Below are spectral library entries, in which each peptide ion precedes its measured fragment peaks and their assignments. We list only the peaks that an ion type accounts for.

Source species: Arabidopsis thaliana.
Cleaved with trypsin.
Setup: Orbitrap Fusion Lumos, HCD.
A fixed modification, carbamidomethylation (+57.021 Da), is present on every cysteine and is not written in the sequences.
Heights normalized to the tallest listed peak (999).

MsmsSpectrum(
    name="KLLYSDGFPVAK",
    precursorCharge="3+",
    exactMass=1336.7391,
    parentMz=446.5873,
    ms2=[(120.081, 962, "imm F"), (129.102, 353, "y1-H2O"), (130.086, 115, "y1-NH3"), (136.076, 999, "imm Y"), (147.113, 306, "y1"), (169.134, 171, "b3-H2O²⁺"), (200.140, 80, "y2-H2O"), (201.124, 71, "y2-NH3"), (207.640, 347, "y4²⁺"), (218.150, 425, "y2"), (268.166, 172, "internal PVA"), (317.219, 137, "y3"), (355.271, 159, "b3"), (414.273, 860, "y4"), (518.335, 145, "b4"), (733.394, 61, "y7"), (759.402, 57, "b7-H2O"), (777.415, 237, "b7")]
)
Reliability: very strong